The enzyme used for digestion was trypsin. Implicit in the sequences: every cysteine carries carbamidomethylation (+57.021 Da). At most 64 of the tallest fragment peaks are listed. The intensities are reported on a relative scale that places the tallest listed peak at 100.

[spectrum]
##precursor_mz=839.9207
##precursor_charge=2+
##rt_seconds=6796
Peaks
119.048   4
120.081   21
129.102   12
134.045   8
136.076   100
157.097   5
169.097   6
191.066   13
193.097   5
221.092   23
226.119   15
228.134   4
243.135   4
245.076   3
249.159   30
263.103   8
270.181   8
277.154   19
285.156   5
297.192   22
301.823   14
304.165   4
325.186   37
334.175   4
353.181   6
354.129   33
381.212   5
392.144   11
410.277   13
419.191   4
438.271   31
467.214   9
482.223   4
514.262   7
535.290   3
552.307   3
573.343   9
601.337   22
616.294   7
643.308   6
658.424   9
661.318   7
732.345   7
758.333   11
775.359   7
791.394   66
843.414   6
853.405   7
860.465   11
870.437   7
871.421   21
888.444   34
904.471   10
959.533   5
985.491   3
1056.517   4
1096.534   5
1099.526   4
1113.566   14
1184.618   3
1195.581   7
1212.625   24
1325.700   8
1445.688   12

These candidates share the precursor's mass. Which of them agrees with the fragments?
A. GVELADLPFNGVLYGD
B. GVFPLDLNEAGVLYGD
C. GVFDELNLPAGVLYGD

C

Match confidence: very high, 99%
Peak annotations:
120.081  F immonium
129.102  a2+
134.045  y1+
136.076  Y immonium
157.097  b2+
169.097  internal PA
191.066  y2+
193.097  internal YG-CO
221.092  internal YG
226.119  internal PAG
228.134  internal LN
243.135  internal EL
245.076  internal DE
249.159  internal LY-CO
263.103  internal FD
270.181  internal GVL
277.154  internal LY
304.165  b3+
325.186  internal NLP
334.175  internal LYG
354.129  y3+
392.144  internal FDE
419.191  b4+
438.271  internal LNLP
467.214  y4+
601.337  internal PAGVLY
643.308  b6-H2O+
661.318  b6+
758.333  b7-NH3+
775.359  b7+
791.394  y8+
870.437  b8-H2O+
871.421  b8-NH3+
888.444  b8+
904.471  y9+
985.491  b9+
1096.534  b11-NH3+
1113.566  b11+
1212.625  b12+
1325.700  b13+